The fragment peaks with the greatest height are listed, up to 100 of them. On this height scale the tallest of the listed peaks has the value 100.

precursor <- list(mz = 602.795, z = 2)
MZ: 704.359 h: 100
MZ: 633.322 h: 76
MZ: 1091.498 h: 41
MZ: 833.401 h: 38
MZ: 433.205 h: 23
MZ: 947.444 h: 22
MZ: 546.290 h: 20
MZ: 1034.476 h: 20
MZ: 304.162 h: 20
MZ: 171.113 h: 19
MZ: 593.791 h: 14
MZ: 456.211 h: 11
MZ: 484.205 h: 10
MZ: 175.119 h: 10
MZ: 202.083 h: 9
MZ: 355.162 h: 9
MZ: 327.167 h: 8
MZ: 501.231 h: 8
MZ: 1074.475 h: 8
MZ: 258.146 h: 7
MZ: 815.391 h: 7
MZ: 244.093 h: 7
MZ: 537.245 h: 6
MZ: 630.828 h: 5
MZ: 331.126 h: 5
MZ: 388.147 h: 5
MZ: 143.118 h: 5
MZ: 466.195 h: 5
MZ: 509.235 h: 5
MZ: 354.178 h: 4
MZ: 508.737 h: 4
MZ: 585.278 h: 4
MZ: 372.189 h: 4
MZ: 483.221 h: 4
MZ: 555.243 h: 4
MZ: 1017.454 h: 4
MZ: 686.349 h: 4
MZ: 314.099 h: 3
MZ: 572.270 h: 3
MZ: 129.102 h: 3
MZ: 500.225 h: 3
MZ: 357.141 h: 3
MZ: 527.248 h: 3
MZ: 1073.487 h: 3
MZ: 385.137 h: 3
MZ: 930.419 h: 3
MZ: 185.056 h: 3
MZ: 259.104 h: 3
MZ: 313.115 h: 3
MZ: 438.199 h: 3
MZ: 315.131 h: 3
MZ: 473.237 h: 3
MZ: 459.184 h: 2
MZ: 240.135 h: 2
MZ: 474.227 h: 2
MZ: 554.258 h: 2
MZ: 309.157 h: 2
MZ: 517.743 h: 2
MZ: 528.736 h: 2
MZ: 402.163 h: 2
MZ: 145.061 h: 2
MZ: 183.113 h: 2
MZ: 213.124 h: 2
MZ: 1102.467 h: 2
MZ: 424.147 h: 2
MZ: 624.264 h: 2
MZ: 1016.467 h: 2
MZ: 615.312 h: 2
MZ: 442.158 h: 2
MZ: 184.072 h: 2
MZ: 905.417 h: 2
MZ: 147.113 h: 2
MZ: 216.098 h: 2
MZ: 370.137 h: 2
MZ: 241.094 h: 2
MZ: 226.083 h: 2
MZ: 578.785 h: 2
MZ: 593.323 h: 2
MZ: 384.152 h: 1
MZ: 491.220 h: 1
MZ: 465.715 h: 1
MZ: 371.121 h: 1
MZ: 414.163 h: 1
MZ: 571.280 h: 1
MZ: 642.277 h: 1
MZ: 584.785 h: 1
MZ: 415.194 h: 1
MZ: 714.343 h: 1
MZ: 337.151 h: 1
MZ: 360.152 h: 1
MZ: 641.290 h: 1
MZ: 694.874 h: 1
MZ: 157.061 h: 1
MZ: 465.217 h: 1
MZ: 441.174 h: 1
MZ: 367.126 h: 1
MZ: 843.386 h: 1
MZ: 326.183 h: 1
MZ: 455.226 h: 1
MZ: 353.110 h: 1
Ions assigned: y1 +R = 175.119; y2 +E = 304.162; y3 +E = 433.205; y4 +I = 546.290; y5 +S = 633.322; y6 +A = 704.359; y7 +E = 833.401; y8 +N = 947.444; y8 2+ = 474.227; y9 +S = 1034.476; y9 2+ = 517.743; y10 +G = 1091.498; b2 +LG = 171.113; b3 +S = 258.146; b4 +N = 372.189; b5 +E = 501.231; b6 +A = 572.270; y3-H2O = 415.194; y5-H2O = 615.312; y6-H2O = 686.349; y7-H2O = 815.391; y8-NH3 = 930.419; y8-H2O 2+ = 465.217; y8-NH3 2+ = 465.715; y9-H2O = 1016.467; y9-NH3 = 1017.454; y9-H2O 2+ = 508.737; y10-H2O = 1073.487; y10-NH3 = 1074.475; y10-H2O 2+ = 537.245; b3-H2O = 240.135; b4-H2O = 354.178; b4-NH3 = 355.162; b5-H2O = 483.221; b5-NH3 = 484.205; b6-H2O = 554.258; b6-NH3 = 555.243; b7-H2O = 641.290; b7-NH3 = 642.277; a2 = 143.118; a5 = 473.237; prec-H2O 2+ = 593.791; internal GS = 145.061; internal SN-H2O = 184.072; internal SN = 202.083; internal NE-CO = 216.098; internal NE-H2O = 226.083; internal GSN-H2O = 241.094; internal NE = 244.093; internal GSN = 259.104; internal SNE-H2O = 313.115; internal NEA = 315.131; internal SNE = 331.126; internal GSNE = 388.147; internal SNEA = 402.163; y9-H2O 2+ isotope = 509.235
Ranked matches:
1. LGSNEASIEER - high
Molecular formula: C48H81N15O21
Calculated monoisotopic mass: 1203.5731 Da
Order not fixed by the main ion series: none

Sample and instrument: The material is from Cricetulus griseus. For digestion, trypsin was used. Acquired on Orbitrap Eclipse with HCD.